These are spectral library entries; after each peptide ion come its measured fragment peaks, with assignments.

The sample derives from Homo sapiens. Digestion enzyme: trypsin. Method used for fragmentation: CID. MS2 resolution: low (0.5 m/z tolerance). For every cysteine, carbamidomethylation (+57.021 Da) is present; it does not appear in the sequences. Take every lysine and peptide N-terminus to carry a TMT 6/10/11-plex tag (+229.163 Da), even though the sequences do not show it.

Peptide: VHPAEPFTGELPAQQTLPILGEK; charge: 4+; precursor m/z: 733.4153
324.2, int 5
325.2, int 2
376.3, int 7 "y1"
377.3, int 1 "y1 13C"
381.3, int 2
443.6, int 18 "y6(2+)"
499.3, int 2
500.3, int 1
505.3, int 12 "y2"
506.2, int 3 "y2 13C"
544.4, int 2
554.9, int 2 "b8(2+)"
561.4, int 2
562.3, int 46 "y3"
563.3, int 13
564.3, int 4
568.4, int 2
609.9, int 2
611.8, int 6
630.4, int 3
633.2, int 2
639.3, int 40
645.4, int 22
648.0, int 6 "b10(2+)"
667.8, int 2
670.8, int 2
675.4, int 6 "y4"
677.0, int 100
683.1, int 16
701.2, int 1
704.6, int 30 "b11(2+)"
709.4, int 1
715.3, int 4
717.7, int 2
718.6, int 1
720.1, int 2
724.7, int 4
742.3, int 1
753.2, int 8 "b12(2+)"
763.1, int 3
773.6, int 2
781.3, int 2
784.7, int 2
788.4, int 3
789.3, int 2
790.8, int 40
809.9, int 16 "y13-18(2+)"
846.5, int 2
852.9, int 11 "b14(2+)"
855.7, int 3
867.6, int 1
885.5, int 33 "y6"
886.5, int 16 "y6 13C"
887.5, int 3
916.9, int 3
958.5, int 12 "b16-17(2+) or b16-18(2+)"
962.6, int 2
967.4, int 7
999.6, int 1
1014.7, int 4 "b17-18(2+)"
1015.6, int 2
1024.1, int 90
1128.5, int 2 "b19(2+)"
1129.5, int 8
Confidence: 99%

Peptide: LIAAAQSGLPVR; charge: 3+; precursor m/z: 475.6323
200.0, int 4
230.1, int 3
271.1, int 1
274.7, int 1
291.3, int 1
300.0, int 3
315.1, int 4
326.0, int 2
329.2, int 1
335.3, int 27 "b5(2+)"
336.2, int 1
343.9, int 3
370.0, int 6
371.2, int 18 "y3"
372.2, int 5 "y3 13C"
376.3, int 2
378.8, int 7 "y7(2+)"
399.2, int 13 "b6(2+)"
399.9, int 4
400.5, int 1
405.4, int 2
406.3, int 3
414.3, int 3 "y8(2+)"
419.4, int 2
425.3, int 2
426.1, int 3
428.8, int 2
433.9, int 26 "b7-18(2+)"
434.8, int 4
442.9, int 40 "b7(2+)"
452.9, int 2
456.4, int 1
459.8, int 1
462.3, int 28 "b8-18(2+)"
463.4, int 4
464.1, int 100
466.8, int 3
469.6, int 54 "parent-18(3+)"
470.4, int 2
484.2, int 5 "y4"
485.2, int 3
519.1, int 4
527.9, int 26 "b9(2+)"
541.3, int 28 "y5"
542.3, int 10 "y5 13C"
547.5, int 1
597.5, int 2
598.4, int 14 "b4"
599.5, int 3 "b4 13C"
622.3, int 1
626.1, int 1
626.7, int 2
628.3, int 22 "y6"
629.3, int 7 "y6 13C"
669.4, int 6 "b5"
670.2, int 2
739.5, int 2
756.2, int 3 "y7"
792.0, int 1
793.3, int 3
795.2, int 2
797.4, int 2 "b6"
941.6, int 2
Confidence: 99%

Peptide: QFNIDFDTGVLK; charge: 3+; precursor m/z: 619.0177
230.2, int 2
375.3, int 2
376.2, int 45 "y1"
377.1, int 9 "y1 13C"
488.2, int 2 "b2-17"
489.3, int 56 "y2"
490.3, int 15 "y2 13C"
491.3, int 2
495.7, int 2 "y7-18(2+)"
497.9, int 2
499.7, int 3
501.0, int 5
514.9, int 2
518.0, int 2
535.1, int 2
536.2, int 2
539.3, int 2
553.5, int 2
555.9, int 2
562.2, int 8
562.9, int 3
566.7, int 2
575.0, int 2
588.4, int 9 "y3"
589.6, int 2
591.2, int 3 "a3"
596.7, int 2
598.5, int 2
601.3, int 14 "b3-18"
602.5, int 3
604.0, int 3
605.8, int 9 "b8(2+)"
606.9, int 13
609.7, int 7
610.4, int 3
613.1, int 7
625.3, int 11 "b9-18(2+)"
626.1, int 8
634.4, int 16 "b9(2+)"
645.3, int 7 "y4"
646.5, int 3
647.7, int 4
660.7, int 3
670.1, int 6
674.9, int 9 "b10-18(2+)"
675.7, int 6
682.3, int 2
683.0, int 2
684.0, int 100 "b10(2+)"
731.6, int 4
732.6, int 4
739.8, int 4
740.5, int 61 "b11(2+)"
741.5, int 2
746.4, int 2 "y5"
748.1, int 2
847.3, int 2 "b5"
848.2, int 2
849.3, int 2
850.3, int 2
861.4, int 2 "y6"
994.4, int 2 "b6"
1267.4, int 2 "b9"
1268.7, int 2
Confidence: 99%